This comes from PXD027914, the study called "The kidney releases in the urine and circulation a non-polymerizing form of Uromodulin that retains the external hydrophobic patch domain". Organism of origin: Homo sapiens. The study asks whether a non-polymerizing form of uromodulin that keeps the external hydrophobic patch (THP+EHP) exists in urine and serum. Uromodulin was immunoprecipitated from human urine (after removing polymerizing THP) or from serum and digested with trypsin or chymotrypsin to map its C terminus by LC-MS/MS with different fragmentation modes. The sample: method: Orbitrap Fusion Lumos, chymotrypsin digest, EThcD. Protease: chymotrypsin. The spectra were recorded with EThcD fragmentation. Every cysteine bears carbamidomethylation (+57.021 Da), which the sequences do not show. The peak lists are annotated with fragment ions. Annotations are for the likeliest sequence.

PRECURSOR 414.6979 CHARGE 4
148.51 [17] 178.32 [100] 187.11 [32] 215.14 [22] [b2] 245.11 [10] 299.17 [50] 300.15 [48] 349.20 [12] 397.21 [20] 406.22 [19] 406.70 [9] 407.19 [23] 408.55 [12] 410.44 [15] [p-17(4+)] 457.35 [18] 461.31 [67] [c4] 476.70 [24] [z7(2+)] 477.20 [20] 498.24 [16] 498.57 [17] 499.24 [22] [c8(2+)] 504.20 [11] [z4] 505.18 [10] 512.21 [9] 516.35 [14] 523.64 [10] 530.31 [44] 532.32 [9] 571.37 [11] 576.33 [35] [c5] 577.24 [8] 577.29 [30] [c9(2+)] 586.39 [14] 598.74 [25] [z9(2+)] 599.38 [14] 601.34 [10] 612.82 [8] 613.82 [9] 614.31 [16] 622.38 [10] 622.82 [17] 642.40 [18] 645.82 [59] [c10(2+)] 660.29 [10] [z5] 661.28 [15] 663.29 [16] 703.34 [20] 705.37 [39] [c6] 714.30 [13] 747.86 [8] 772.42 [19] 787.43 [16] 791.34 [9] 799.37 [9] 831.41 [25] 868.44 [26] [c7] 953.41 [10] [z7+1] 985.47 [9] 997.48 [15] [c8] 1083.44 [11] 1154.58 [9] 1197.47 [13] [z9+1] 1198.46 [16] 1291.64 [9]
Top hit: TLTKDEYERHNSY (prob. 99%)
Mods: none
Calculated monoisotopic mass: 1654.7587 Da
Error: +2.3 ppm
Backbone bonds with an ion: 8 of 12
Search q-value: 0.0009
Residues whose order the peaks leave open: T1-L2, T3-K4, N11-Y13